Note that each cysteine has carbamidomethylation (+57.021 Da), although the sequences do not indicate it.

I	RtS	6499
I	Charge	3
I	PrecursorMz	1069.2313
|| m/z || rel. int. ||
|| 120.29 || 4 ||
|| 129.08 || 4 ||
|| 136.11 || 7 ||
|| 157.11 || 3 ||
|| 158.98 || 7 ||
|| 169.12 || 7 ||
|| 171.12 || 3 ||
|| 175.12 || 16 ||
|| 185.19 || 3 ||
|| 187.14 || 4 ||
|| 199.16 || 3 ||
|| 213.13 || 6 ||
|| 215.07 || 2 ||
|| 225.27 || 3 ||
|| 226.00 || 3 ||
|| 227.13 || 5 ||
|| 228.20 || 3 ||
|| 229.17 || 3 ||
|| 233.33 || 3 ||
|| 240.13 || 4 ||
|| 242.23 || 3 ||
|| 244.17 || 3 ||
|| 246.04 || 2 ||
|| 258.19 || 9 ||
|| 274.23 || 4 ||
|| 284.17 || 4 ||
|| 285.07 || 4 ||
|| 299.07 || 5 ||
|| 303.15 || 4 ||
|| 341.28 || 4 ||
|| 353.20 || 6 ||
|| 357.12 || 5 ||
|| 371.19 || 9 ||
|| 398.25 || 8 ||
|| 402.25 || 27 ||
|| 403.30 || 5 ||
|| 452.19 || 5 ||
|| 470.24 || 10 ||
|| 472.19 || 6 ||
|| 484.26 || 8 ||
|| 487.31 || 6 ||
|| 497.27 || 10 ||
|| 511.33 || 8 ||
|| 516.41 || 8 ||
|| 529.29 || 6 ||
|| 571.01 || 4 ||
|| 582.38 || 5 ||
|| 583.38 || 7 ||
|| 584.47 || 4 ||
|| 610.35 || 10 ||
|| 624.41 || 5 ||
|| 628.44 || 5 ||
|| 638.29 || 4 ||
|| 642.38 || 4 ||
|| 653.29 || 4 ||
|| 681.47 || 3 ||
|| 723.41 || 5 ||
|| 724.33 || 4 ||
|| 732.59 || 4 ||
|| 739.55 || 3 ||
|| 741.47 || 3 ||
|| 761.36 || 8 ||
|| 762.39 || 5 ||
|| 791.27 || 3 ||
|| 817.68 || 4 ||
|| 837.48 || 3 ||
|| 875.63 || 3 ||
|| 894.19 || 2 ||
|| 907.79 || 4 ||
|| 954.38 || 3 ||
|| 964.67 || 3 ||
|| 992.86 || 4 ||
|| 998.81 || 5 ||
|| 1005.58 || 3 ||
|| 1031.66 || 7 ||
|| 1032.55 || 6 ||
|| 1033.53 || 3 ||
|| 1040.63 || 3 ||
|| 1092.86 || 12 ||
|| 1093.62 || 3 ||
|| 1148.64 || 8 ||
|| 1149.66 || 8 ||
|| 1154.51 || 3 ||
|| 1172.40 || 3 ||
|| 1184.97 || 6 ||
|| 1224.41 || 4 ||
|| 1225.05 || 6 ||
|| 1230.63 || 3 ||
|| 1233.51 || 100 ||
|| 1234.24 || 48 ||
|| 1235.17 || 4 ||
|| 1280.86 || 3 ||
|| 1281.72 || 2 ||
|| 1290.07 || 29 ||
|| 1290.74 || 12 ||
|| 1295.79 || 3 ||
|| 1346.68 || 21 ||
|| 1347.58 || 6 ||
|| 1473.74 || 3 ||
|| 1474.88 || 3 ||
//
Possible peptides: {"VGTSGLLLPAISLGLWYNFGDNRPFDVQR": "99%"}
Modified residues: none
Calculated monoisotopic mass: 3204.6720 Da
Cleavages seen: 9 of 28
From protein: Oxidoreductase, aldo/keto reductase family (MSMEI_6564, I7FNY1)
Position in protein: 32-60
Protein's organism: Mycolicibacterium smegmatis
Precursor neutral mass: 3204.672 Da
Identified fragments: a2 (129.08); imm. Y (136.11); y1 (175.12); b3-H2O (240.13); b3 (258.19); y2 (303.15); b8(2+) (371.19); y3 or b5 (402.25); b6-H2O (497.27); y8(2+) (516.41); b7-H2O (610.35); b7 (628.44); b8 (741.47); y6 (761.36); y8 (1031.66); y18(2+) (1092.86); y21(2+) (1233.51); y22(2+) (1290.07); y23(2+) (1346.68); y26(2+) (1474.88)

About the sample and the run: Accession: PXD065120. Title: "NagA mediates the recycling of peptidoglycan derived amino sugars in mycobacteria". Origin (species): Mycolicibacterium smegmatis. Conditions of this sample: material: whole cells; medium: Middlebrook 7H9; time: mid-exponential phase (OD600 0.8); genotype: wild type. The protein sample was treated with trypsin for digestion. Measured on Orbitrap Fusion. Fragment masses are of low resolution, good to about 0.5 m/z.